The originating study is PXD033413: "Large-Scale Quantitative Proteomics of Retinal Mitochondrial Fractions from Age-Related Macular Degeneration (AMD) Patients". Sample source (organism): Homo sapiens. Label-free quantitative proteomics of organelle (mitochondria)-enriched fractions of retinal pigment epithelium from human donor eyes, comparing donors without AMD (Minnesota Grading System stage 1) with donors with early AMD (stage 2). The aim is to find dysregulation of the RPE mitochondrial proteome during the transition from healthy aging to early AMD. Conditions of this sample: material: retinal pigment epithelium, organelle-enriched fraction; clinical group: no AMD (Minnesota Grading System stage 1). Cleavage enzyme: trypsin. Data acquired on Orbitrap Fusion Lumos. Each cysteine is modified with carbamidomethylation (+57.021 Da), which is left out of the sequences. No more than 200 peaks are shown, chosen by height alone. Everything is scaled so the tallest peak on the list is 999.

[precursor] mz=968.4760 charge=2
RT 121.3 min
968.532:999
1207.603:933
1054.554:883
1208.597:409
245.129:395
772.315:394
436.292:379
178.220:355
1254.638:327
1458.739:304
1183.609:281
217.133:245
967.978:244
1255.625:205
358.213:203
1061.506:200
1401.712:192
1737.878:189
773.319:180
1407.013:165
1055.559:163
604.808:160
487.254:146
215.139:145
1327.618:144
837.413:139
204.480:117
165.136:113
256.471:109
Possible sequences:
1) TATGFGFAEPYNLYGSLK 90%
Mods: none; Error: -2.1 ppm; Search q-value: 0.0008; Observed mass: 1934.937 Da
Explained peaks: y_9 1054.554, y_9 M+1 1055.559, y_10 1183.609, y_11 1254.638, y_12 1401.712, y_13 1458.739